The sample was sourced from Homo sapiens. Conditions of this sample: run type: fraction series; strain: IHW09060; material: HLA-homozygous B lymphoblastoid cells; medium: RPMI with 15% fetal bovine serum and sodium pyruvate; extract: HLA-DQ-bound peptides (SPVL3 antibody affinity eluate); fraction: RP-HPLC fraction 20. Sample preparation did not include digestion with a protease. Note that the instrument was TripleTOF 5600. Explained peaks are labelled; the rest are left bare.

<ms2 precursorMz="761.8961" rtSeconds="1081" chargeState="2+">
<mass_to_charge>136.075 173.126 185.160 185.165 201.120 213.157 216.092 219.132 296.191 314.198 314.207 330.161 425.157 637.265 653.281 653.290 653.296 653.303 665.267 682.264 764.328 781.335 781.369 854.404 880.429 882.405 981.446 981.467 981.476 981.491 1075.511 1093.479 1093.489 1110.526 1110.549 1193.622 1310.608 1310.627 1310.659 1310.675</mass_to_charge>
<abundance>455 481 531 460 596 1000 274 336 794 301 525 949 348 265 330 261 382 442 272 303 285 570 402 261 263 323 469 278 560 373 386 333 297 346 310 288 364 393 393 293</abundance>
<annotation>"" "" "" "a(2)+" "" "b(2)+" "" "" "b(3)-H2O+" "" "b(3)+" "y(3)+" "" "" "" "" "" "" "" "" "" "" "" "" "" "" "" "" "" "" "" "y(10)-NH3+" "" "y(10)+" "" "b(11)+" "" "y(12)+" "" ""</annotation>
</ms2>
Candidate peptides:
#1 LVTVQDTEAHVPDV - 90%
Modifications: none
Error: +6.7 ppm
Bonds covered: 4 of 13
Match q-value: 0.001